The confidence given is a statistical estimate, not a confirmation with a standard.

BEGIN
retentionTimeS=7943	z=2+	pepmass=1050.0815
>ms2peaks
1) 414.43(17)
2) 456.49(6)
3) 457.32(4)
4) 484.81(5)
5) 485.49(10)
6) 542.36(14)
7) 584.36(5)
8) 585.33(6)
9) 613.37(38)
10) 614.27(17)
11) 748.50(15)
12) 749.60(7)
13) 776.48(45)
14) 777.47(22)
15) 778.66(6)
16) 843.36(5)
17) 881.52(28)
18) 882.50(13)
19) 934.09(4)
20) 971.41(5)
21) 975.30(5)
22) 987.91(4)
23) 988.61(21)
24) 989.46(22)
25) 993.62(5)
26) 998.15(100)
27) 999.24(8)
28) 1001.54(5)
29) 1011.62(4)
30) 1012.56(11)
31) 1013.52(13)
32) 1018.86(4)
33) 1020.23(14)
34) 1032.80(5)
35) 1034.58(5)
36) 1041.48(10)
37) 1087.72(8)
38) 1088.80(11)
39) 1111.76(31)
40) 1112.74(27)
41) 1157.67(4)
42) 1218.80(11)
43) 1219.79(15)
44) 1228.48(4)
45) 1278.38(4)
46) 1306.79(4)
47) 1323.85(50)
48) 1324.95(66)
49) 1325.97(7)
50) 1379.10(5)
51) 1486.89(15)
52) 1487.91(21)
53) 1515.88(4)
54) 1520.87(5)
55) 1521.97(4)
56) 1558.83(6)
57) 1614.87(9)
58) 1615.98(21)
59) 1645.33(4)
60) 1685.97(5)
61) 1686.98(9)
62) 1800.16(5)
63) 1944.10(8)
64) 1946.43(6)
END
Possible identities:
* (tmt)-ALAGAYPDVMPSLQPALR [99%]
PTMs: a TMT 6/10/11-plex tag on the N-terminus; Precursor error: +1.7 ppm; Cleavages seen: 10 of 17; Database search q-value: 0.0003
Peak annotations: y4 (456.49) | y5 (584.36) | y8 (881.52) | y9 (1012.56) | y10 (1111.76) | y12 (1323.85) | y13 (1486.89) | y15 (1614.87) | y16 (1685.97) | b2 (414.43) | b3 (485.49) | b4 (542.36) | b5 (613.37) | b6 (776.48) | b8 (988.61) | b9 (1087.72) | b10 (1218.80) | b13 (1515.88) | y12-NH3 (1306.79) | a5 (585.33) | a6 (748.50) | a13 (1487.91) | a14 (1615.98) | precursor-H2O^2+ (1041.48) | b5 isotope (614.27) | b6 isotope (777.47) | y8 isotope (882.50) | y10 isotope (1112.74)

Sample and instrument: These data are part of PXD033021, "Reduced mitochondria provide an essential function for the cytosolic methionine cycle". Organism: Paratrimastix pyriformis. The sample: material: cells; tmt channels: differential centrifugation subcellular fractions (LOPIT). Cleaved with trypsin. MS instrument: Orbitrap Fusion | fragmentation: CID. Fragment m/z values are accurate only to about 0.5.